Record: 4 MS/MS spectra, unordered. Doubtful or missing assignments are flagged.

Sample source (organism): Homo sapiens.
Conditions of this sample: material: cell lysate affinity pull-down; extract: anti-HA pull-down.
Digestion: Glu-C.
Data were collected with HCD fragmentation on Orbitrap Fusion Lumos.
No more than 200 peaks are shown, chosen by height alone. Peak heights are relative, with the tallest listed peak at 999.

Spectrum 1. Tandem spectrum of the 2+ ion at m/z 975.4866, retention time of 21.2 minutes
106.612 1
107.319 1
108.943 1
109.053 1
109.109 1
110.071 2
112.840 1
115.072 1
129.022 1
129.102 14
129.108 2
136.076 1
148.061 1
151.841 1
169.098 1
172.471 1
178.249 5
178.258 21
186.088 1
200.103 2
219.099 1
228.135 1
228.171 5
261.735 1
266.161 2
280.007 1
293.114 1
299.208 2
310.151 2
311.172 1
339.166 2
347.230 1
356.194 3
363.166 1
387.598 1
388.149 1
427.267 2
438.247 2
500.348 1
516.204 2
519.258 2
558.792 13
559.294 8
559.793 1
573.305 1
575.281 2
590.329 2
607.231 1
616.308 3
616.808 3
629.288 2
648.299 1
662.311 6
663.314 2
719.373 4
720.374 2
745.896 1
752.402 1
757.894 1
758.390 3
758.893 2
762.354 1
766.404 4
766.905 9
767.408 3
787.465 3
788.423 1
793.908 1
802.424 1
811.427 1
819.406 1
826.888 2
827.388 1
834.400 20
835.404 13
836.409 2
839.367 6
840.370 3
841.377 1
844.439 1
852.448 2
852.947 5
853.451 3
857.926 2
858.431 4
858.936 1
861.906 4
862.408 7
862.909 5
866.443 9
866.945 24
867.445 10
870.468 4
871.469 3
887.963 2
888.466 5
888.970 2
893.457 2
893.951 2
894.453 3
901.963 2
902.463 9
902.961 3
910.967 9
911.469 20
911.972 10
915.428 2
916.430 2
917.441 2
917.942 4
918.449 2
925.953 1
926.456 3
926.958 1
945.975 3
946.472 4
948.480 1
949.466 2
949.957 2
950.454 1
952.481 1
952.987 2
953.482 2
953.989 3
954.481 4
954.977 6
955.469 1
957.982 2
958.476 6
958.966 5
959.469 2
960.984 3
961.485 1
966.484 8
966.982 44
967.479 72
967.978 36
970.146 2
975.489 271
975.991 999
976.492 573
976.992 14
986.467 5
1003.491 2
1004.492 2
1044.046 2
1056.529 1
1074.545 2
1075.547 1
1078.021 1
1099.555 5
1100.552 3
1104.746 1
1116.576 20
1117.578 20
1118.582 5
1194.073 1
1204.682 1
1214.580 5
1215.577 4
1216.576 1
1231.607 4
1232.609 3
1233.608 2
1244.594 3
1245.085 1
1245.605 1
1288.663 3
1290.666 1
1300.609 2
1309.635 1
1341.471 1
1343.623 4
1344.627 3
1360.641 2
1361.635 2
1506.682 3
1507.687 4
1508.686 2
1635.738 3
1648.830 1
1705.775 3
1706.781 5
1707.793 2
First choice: VKAQYEDIANRSRAEAE (0.99)
Elemental formula: C81H132N26O30 | Monoisotopic mass: 1948.9603 Da
Fragment assignments: immonium Y = 136.076, y1 = 148.061, y2 = 219.099, b2 = 228.171, b3 = 299.208, AQY internal = 363.166, b4 = 427.267, y10 2+ = 558.792, y10 2+ 13C = 559.294, y10 2+ 13C2 = 559.793, b5-NH3 = 573.305, y5 = 575.281, b5 = 590.329, y11 2+ = 616.308, y11 2+ 13C = 616.808, y6 = 662.311, y6 13C = 663.314, b6 = 719.373, b6 13C = 720.374, b13-NH3 2+ = 757.894, y13 2+ = 762.354, b13 2+ = 766.404, b7 = 834.400, b7 13C = 835.404, b7 13C2 = 836.409, b15-NH3 2+ = 857.926, y15 2+ = 861.906, y15 2+ 13C = 862.408, y15 2+ 13C2 = 862.909, b15 2+ = 866.443, b16 2+ = 901.963, y8-NH3 = 915.428, y8-NH3 13C = 916.430, y8-NH3 13C2 = 917.441, y16 2+ = 925.953, precursor-H2O 2+ = 966.484, precursor-NH3 2+ = 966.982, precursor-NH3 2+ 13C = 967.479, precursor-NH3 2+ 13C2 = 967.978, precursor 2+ = 975.489, y9-NH3 = 986.467, y9 = 1003.491, y9 13C = 1004.492, y10-NH3 = 1099.555, y10-NH3 13C = 1100.552, y10 = 1116.576, y10 13C = 1117.578, y10 13C2 = 1118.582, y11-NH3 = 1214.580, y11-NH3 13C = 1215.577, y11-NH3 13C2 = 1216.576, y11 = 1231.607, y11 13C = 1232.609, y11 13C2 = 1233.608, b11 = 1288.663, y12-NH3 = 1343.623, y12-NH3 13C = 1344.627, y12 = 1360.641, y12 13C = 1361.635, y13-NH3 = 1506.682, y13-NH3 13C = 1507.687, y13-NH3 13C2 = 1508.686, y15-NH3 = 1705.775, y15-NH3 13C = 1706.781, y15-NH3 13C2 = 1707.793

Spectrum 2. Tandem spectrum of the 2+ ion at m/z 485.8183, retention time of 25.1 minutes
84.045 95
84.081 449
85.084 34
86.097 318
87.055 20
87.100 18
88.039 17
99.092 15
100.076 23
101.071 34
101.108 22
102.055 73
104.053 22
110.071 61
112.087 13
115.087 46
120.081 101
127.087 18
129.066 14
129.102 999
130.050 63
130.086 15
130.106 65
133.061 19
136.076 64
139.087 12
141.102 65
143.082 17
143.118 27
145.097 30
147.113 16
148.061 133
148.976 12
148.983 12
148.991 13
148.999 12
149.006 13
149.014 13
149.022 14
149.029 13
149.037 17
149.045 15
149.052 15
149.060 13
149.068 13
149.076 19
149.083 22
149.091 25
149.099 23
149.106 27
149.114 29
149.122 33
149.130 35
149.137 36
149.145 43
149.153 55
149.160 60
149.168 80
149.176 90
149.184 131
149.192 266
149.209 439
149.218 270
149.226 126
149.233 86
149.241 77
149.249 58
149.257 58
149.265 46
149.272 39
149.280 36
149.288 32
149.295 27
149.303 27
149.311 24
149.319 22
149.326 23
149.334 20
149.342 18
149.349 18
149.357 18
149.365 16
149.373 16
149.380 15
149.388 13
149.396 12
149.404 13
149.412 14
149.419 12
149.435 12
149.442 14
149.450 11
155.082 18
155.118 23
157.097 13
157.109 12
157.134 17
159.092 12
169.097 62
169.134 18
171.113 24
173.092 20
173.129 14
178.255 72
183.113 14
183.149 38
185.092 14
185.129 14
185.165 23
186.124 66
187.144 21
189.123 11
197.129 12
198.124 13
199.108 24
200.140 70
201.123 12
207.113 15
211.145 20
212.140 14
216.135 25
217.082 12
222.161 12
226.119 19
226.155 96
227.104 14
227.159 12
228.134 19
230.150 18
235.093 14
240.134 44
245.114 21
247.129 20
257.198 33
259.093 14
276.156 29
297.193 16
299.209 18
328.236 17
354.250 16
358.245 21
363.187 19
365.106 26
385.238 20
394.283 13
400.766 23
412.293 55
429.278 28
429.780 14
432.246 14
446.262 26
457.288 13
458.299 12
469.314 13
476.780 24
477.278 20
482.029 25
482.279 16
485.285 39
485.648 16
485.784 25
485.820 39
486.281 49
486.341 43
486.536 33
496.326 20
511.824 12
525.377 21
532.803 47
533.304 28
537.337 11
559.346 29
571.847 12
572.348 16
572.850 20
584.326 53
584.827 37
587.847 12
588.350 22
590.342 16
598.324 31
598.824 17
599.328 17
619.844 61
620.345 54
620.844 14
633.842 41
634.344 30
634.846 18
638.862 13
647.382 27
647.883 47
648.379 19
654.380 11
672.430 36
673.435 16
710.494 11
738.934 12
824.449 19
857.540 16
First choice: IGKLLAKVE (0.80) / AKVLLGLKE (0.05)
Fragment assignments under the best match: immonium E-H2O = 84.045, immonium K-NH3 = 84.081, immonium K-NH3 13C = 85.084, immonium L/I = 86.097, immonium L/I 13C = 87.100, immonium K = 101.108, immonium E = 102.055, y1-H2O = 130.050, a2 = 143.118, y1 = 148.061, b2 = 171.113, y2 = 247.129, b3 = 299.209, b4-H2O = 394.283, y7 2+ = 400.766, b4 = 412.293, y8 2+ = 429.278, y8 2+ 13C = 429.780, y4 = 446.262, precursor 2+ = 485.820, b5 = 525.377, y5 = 559.346, y6 = 672.430, y6 13C = 673.435, y8 = 857.540

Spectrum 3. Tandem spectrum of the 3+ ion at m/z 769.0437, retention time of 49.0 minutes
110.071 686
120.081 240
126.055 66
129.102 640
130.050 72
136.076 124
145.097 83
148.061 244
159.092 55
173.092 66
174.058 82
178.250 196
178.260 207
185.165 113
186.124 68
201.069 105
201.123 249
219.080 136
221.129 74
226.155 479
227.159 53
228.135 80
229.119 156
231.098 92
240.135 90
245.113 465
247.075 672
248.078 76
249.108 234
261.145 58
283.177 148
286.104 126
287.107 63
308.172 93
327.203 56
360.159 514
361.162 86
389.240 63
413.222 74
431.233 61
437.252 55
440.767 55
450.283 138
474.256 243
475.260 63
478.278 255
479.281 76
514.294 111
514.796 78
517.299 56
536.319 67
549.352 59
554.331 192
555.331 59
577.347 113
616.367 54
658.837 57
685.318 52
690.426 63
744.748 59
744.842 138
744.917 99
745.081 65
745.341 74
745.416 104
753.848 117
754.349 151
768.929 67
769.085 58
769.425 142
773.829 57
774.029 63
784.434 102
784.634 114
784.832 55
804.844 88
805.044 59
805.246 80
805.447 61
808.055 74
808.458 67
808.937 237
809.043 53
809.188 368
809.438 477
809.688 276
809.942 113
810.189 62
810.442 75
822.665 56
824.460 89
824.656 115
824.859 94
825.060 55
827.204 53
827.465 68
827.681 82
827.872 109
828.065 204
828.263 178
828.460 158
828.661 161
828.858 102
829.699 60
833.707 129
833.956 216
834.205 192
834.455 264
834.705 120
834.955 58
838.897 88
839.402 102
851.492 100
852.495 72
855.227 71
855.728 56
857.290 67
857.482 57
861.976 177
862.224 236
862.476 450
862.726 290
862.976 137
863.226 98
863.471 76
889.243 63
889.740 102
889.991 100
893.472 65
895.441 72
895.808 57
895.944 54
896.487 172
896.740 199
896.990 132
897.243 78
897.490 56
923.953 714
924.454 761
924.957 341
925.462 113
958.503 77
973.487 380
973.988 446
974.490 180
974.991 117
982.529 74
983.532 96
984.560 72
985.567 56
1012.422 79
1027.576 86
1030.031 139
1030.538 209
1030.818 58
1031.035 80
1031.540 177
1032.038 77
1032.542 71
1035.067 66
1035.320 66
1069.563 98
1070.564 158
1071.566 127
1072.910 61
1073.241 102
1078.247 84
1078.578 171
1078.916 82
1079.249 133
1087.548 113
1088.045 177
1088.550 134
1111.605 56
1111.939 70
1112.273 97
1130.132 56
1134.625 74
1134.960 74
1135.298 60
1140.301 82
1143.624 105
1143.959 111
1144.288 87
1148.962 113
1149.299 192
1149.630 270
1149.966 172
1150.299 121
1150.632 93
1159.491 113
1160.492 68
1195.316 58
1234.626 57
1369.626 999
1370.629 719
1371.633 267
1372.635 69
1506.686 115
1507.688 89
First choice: MDLVGLGLHPLFSSRFEEEE (0.99)
Elemental formula: C103H157N25O33S | Monoisotopic mass: 2304.1096 Da | Protein: ATP-dependent RNA helicase DDX54 (DDX54, Q8TDD1) | Species: Homo sapiens
Fragment assignments: immonium H = 110.071, immonium F = 120.081, y1-H2O = 130.050, y1 = 148.061, a2 = 219.080, GLG internal = 228.135, b2 = 247.075, b2 13C = 248.078, GLH internal = 308.172, VGLG internal = 327.203, b3 = 360.159, b3 13C = 361.162, y11 2+ = 685.318, y12-H2O 2+ = 744.842, y12-H2O 2+ 13C = 745.341, y12 2+ = 753.848, y12 2+ 13C = 754.349, y14 2+ = 838.897, y14 2+ 13C = 839.402, y15 2+ = 895.441, y15 2+ 13C = 895.944, y16 2+ = 923.953, y16 2+ 13C = 924.454, y16 2+ 13C2 = 924.957, y16 2+ 13C3 = 925.462, y17 2+ = 973.487, y17 2+ 13C = 973.988, y17 2+ 13C2 = 974.490, y17 2+ 13C3 = 974.991, y8 = 1012.422, y18 2+ = 1030.031, y18 2+ 13C = 1030.538, y18 2+ 13C2 = 1031.035, y18 2+ 13C3 = 1031.540, y19 2+ = 1087.548, y19 2+ 13C = 1088.045, y19 2+ 13C2 = 1088.550, y9 = 1159.491, y9 13C = 1160.492, y11 = 1369.626, y11 13C = 1370.629, y11 13C2 = 1371.633, y11 13C3 = 1372.635, y12 = 1506.686, y12 13C = 1507.688

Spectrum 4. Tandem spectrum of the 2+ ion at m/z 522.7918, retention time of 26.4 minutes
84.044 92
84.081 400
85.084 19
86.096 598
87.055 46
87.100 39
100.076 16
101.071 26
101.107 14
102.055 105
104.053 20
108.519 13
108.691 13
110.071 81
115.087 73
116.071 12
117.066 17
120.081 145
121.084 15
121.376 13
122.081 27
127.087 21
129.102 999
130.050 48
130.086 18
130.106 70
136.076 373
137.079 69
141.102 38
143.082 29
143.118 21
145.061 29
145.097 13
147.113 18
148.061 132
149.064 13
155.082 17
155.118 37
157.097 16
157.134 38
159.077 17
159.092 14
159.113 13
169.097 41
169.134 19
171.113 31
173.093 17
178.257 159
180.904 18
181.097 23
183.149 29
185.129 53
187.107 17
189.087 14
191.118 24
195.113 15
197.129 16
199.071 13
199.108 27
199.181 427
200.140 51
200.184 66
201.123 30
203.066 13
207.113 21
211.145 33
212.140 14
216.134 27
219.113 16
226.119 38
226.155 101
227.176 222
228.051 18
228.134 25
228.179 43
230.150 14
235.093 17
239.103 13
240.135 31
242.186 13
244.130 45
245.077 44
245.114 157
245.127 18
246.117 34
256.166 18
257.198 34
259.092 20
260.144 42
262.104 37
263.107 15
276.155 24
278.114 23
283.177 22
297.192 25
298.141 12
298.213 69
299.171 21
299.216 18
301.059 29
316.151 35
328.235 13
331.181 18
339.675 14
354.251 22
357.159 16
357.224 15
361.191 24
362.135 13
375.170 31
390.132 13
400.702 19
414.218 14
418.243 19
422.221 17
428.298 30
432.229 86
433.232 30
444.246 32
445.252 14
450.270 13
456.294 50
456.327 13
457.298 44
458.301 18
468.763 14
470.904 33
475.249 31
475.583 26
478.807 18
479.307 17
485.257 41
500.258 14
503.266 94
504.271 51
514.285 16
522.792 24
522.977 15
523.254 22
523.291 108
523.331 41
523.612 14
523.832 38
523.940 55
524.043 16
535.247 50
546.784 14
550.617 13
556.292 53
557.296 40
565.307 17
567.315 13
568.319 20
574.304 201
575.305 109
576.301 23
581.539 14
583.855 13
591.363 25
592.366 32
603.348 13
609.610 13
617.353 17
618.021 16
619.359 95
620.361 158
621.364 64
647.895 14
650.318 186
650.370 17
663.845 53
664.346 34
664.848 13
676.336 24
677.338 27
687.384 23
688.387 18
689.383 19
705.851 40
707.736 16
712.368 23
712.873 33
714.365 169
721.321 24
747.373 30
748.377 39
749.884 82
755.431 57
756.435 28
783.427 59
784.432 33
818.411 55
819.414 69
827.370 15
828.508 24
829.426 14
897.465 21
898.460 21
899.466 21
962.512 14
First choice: ILAATMKAPE (0.99)
Elemental formula: C46H81N11O14S | Monoisotopic mass: 1043.5685 Da | Protein: RING-type E3 ubiquitin-protein ligase PPIL2 (PPIL2, Q13356) | Species: Homo sapiens
Fragment assignments: immonium E-H2O = 84.044, immonium K-NH3 = 84.081, immonium K-NH3 13C = 85.084, immonium L/I = 86.096, immonium L/I 13C = 87.100, immonium K = 101.107, immonium E = 102.055, immonium M = 104.053, y1-H2O = 130.050, y1 = 148.061, y1 13C = 149.064, a2 = 199.181, a2 13C = 200.184, AAT-H2O internal = 226.119, b2 = 227.176, b2 13C = 228.179, AAT internal = 244.130, y2 = 245.114, y2 13C = 246.117, LAA internal = 256.166, KAP internal = 297.192, y3-H2O = 298.141, b3 = 298.213, b3 13C = 299.216, y3 = 316.151, MKA internal = 331.181, TMK internal = 361.191, AATM internal = 375.170, y8-H2O 2+ = 400.702, ATMK internal = 432.229, ATMK internal 13C = 433.232, y4 = 444.246, y4 13C = 445.252, precursor 2+ = 522.792, y6 = 676.336, y7 = 747.373, y8 = 818.411